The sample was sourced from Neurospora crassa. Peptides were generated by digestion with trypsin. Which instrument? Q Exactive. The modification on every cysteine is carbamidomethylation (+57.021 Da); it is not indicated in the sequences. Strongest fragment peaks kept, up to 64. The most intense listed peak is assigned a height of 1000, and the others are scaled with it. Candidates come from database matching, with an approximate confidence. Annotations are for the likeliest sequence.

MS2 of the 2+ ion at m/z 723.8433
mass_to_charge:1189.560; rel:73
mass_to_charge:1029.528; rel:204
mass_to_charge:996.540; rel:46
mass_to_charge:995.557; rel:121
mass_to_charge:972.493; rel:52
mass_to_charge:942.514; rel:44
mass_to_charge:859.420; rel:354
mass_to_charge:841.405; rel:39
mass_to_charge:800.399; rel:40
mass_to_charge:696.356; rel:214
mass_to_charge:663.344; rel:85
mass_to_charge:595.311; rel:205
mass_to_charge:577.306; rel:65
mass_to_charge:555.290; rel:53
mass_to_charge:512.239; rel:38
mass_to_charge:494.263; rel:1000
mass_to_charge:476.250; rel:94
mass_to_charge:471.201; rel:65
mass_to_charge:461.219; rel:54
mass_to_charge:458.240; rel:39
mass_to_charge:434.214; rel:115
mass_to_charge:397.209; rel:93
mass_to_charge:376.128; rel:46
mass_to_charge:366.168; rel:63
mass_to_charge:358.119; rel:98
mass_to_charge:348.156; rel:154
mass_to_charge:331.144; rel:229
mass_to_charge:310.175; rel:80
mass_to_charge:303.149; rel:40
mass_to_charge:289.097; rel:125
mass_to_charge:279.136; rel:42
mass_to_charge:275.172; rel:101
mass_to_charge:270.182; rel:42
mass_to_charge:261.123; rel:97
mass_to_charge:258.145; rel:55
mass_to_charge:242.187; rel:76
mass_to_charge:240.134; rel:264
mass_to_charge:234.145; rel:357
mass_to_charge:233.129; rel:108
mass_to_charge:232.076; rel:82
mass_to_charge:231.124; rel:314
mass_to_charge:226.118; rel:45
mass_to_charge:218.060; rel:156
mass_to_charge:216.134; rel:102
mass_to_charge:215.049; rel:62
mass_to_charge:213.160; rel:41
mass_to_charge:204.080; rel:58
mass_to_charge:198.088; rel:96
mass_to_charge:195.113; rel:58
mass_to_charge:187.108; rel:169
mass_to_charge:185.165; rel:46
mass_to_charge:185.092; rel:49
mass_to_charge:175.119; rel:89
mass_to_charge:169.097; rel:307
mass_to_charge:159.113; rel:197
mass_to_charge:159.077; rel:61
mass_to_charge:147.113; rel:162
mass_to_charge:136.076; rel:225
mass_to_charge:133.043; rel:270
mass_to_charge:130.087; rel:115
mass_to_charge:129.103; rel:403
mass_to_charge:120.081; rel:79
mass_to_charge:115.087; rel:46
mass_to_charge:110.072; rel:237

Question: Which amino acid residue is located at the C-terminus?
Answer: K, lysine.

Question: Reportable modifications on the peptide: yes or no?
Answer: None.

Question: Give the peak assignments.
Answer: 129.103 y1-H2O, 130.087 y1-NH3, 133.043 imm C(cam), 136.076 imm Y, 147.113 y1, 159.077 SA internal, 159.113 a2, 169.097 b2-H2O, 187.108 b2, 204.080 AC-CO internal, 216.134 y2-H2O, 218.060 CG internal, 232.076 AC internal, 233.129 PY-CO internal, 234.145 y2, 240.134 b3-H2O, 258.145 b3, 261.123 PY internal, 289.097 ACG internal, 331.144 CGL internal, 348.156 PYS internal, 366.168 YTT internal, 376.128 SACG internal, 397.209 y3, 476.250 y4-H2O, 494.263 y4, 595.311 y5, 696.356 y6, 841.405 y7-H2O, 859.420 y7, 1029.528 y9, 1189.560 y10

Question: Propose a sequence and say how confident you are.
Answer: VSACGLYTTPYSK
Assignment confidence: probable